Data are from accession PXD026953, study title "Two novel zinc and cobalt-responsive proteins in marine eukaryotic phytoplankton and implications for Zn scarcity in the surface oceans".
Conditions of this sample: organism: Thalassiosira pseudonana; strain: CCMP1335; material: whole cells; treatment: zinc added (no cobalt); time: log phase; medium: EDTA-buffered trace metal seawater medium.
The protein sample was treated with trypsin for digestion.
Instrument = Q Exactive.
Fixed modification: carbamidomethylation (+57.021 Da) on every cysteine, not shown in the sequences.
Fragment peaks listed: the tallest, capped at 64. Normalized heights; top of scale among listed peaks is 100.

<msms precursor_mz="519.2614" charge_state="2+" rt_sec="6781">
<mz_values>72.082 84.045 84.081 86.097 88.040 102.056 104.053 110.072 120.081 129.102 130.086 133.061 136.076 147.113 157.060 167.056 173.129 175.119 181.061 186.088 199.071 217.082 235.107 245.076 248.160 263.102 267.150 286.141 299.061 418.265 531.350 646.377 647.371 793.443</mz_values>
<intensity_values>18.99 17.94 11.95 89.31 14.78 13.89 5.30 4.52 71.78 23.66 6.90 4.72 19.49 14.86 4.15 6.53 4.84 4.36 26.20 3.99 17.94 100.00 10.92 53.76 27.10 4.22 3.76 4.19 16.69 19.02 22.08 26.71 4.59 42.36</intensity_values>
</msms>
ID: DEFDLGITK
P(correct): 0.99
Elemental formula: C46H72N10O17
Calculated monoisotopic mass: 1036.5077 Da
Intensity explained: 80%
Backbone bonds with an ion: 6 of 8
Protein: Triosephosphate isomerase (TPI3, B8C8U5)
Peak labels: 147.113 y1, 248.160 y2, 418.265 y4, 531.350 y5, 646.377 y6, 793.443 y7, 245.076 b2, 129.102 y1-H2O, 130.086 y1-NH3, 88.040 a1, 217.082 a2, 235.107 FD-CO internal, 263.102 FD internal, 286.141 DLG internal, 84.045 E-H2O immonium, 84.081 K-NH3 immonium, 86.097 L/I immonium, 102.056 E immonium, 120.081 F immonium